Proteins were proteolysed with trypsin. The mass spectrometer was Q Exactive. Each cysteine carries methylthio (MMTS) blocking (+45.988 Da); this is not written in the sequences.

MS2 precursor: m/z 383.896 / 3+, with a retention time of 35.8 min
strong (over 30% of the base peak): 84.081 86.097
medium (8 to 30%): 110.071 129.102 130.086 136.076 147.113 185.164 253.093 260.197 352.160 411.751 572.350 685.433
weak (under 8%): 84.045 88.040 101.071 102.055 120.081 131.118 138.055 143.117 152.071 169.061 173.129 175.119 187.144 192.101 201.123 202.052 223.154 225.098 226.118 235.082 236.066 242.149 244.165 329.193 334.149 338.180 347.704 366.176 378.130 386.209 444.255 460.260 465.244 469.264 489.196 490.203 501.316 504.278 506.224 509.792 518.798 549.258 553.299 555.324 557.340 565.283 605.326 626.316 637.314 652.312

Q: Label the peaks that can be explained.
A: 147.113 [y(1) +K] | 244.165 [y(2) +P] | 501.316 [y(4) +TR] | 572.350 [y(5) +A] | 685.433 [y(6) +I] | 411.751 [y(7)++ +H] | 469.264 [y(8)++ +D] | 518.798 [y(9)++ +V] | 465.244 [b(4)] | 129.102 [y(1)-H2O] | 130.086 [y(1)-NH3] | 555.324 [y(5)-NH3] | 460.260 [y(8)-H2O++] | 509.792 [y(9)-H2O++] | 185.164 [a(2)] | 225.098 [int. DH-CO] | 253.093 [int. DH] | 329.193 [int. ATR] | 352.160 [int. VDH] | 366.176 [int. DHI] | 84.081 [imm K-NH3] | 86.097 [imm L/I] | 88.040 [imm D] | 110.071 [imm H]

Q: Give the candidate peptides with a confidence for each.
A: LVDHIATRPK (99%)

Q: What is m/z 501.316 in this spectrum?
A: It is y(4) at m/z 501.316: the last 4 residues (TRPK), charge 1+.

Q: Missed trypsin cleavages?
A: No, none.

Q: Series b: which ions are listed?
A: b4.

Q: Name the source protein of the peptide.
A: Epsin-5 (ENT5, Q03769), residues 76 to 85.